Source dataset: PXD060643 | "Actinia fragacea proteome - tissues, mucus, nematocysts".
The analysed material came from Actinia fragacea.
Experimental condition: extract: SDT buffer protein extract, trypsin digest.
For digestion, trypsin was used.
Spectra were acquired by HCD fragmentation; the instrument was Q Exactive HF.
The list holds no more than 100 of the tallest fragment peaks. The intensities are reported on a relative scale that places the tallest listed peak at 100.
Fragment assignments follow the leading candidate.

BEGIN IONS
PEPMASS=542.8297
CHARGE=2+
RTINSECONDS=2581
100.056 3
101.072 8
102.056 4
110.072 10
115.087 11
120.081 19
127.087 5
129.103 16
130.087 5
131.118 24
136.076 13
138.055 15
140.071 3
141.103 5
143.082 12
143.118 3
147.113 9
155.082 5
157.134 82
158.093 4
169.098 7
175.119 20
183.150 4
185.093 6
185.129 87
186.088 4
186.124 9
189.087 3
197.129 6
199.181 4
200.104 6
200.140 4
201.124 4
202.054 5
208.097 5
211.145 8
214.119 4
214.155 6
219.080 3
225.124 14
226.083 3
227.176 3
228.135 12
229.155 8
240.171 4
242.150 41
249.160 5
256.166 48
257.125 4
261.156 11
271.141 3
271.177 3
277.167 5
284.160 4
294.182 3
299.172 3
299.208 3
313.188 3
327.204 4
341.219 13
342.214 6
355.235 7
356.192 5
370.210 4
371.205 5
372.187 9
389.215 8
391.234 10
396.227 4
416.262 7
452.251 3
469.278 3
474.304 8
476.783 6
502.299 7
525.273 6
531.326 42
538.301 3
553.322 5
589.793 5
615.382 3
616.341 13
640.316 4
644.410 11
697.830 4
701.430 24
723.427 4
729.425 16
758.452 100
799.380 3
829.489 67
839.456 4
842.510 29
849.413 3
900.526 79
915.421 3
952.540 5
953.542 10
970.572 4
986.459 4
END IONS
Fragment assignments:
175.12	y1 +R
474.30	y4 +SIV
531.33	y5 +G
644.41	y6 +L
701.43	y7 +G
758.45	y8 +G
829.49	y9 +A
900.53	y10 +A
185.13	b2 +AL
256.17	b3 +A
327.20	b4 +A
158.09	y1-NH3
342.21	y7-H2O++
157.13	a2
299.21	a4
115.09	internal-AA-CO
143.08	internal-AA
186.09	internal-AGG
200.10	internal-AAG
201.12	internal-SI
228.14	internal-GGL
257.13	internal-AAGG
299.17	internal-AGGL
313.19	internal-LAAG
Rank 1: ALAAGGLGSIVR
Estimated probability: 99%
Next best: none
Formula: C47H85N15O14
Calculated monoisotopic mass: 1083.6400 Da
Explained intensity: 54%
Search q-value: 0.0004
Stretches of unproven order: A1-L2, S9-V11